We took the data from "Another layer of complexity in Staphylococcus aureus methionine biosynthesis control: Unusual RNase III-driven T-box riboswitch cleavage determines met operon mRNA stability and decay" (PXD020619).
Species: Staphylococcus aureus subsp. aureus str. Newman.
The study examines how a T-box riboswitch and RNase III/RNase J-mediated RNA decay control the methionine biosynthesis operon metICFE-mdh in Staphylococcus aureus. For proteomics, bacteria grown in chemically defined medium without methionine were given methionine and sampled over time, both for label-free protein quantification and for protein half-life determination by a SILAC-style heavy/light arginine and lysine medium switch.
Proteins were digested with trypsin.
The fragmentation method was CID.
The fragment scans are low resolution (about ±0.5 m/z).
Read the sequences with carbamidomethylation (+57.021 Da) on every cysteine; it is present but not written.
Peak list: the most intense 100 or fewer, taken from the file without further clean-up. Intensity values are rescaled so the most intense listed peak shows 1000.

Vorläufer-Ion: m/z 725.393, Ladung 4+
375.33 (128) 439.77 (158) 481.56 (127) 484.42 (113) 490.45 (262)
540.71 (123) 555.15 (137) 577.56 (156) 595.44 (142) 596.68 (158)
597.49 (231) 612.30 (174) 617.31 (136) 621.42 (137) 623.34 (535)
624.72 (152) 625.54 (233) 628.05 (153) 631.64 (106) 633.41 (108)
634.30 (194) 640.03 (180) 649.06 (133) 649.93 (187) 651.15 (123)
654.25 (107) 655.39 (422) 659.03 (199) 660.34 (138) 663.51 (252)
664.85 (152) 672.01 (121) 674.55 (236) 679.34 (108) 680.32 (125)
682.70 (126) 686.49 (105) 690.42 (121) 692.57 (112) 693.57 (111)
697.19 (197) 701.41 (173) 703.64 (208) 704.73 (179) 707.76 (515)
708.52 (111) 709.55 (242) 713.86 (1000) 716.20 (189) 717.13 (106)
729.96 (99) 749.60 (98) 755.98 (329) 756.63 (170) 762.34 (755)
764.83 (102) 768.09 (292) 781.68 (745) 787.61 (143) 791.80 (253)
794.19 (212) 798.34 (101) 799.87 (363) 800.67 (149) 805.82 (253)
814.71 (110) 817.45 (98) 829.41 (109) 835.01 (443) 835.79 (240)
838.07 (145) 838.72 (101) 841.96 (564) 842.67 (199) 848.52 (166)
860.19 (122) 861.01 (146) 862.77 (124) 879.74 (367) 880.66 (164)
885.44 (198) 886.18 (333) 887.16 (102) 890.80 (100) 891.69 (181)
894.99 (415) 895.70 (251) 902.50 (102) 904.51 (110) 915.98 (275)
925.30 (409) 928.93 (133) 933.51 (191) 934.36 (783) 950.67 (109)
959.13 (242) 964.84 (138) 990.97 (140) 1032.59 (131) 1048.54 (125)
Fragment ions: 755.98 = y14++, 835.01 = y16++, 934.36 = y18++, 623.34 = y18+++, 484.42 = b4, 597.49 = b5, 654.25 = b6, 1032.59 = b9, 787.61 = b15++
Proposed sequence: IIEQIGTYNPTSANAPEIKVDEALALK
Reliability: near certain, 99%
Modifications: none; Calculated mass: 2897.5386 Da; Intensity explained: 13%; Protein: Small ribosomal subunit protein bS16 (rpsP, A6QGD8); Protein positions: 33-59; Stretches of unproven order: I1-Q4, T7-N9, P10-T11, S12-A13, N14-A15, P16-K27